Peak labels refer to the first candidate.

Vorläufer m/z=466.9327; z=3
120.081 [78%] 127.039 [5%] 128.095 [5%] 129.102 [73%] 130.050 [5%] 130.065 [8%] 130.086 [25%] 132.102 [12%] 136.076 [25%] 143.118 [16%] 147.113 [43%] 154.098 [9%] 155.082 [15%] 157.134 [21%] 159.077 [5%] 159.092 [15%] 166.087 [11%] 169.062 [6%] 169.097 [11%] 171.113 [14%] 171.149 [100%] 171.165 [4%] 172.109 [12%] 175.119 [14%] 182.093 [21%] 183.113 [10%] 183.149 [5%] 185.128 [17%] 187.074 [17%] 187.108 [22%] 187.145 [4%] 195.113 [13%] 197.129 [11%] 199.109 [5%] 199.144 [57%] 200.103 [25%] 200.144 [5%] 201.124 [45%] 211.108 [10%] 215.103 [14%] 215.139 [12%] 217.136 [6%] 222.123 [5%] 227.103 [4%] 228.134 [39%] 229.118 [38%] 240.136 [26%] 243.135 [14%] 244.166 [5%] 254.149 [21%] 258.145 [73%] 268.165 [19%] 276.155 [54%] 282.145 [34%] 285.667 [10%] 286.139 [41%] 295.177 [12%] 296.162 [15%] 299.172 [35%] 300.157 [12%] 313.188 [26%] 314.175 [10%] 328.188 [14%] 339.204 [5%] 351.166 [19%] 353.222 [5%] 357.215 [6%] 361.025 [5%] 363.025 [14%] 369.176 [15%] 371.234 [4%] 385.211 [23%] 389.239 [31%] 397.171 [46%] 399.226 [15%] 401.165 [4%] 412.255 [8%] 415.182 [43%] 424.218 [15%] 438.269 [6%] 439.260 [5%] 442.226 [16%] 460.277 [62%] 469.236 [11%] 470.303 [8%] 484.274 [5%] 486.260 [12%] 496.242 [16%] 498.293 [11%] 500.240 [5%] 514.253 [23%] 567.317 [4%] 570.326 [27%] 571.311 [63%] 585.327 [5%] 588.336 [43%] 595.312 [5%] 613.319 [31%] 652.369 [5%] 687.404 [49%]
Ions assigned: 147.11 [y1+ +K], 276.16 [y2+ +E], 389.24 [y3+ +I], 460.28 [y4+ +A], 588.34 [y5+ +Q], 687.40 [y6+ +V], 199.14 [b2+ +VV], 328.19 [b3+ +E], 385.21 [b4+ +G], 498.29 [b5+ +L], 613.32 [b6+ +D], 129.10 [y1-H2O+], 130.09 [y1-NH3+], 258.15 [y2-H2O+], 570.33 [y5-H2O+], 571.31 [y5-NH3+], 285.67 [y5-H2O++], 595.31 [b6-H2O+], 171.15 [a2+], 357.22 [a4+], 585.33 [a6+], 282.15 [internal EGL-H2O], 286.14 [internal VEG], 299.17 [internal VQA], 300.16 [internal EGL], 313.19 [internal QAI], 399.23 [internal VEGL], 412.26 [internal VQAI], 415.18 [internal EGLD]
Best match: VVEGLDVVQAIEK
Estimated confidence: 0.99
Calculated monoisotopic mass: 1397.7766 Da | Error: -0.2 ppm | Matched intensity: 51% | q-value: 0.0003 | Protein: Peptidyl-prolyl cis-trans isomerase (AA0117_g1299, A0A177DYN7) | Location: 139-151 | Measured neutral mass: 1397.776 Da | Residues whose order the peaks leave open: none

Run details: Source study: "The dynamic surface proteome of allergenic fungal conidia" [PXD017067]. Recorded for this sample: organism: Alternaria alternata; material: resting conidia. The digest was prepared with trypsin. MS instrument: Q Exactive.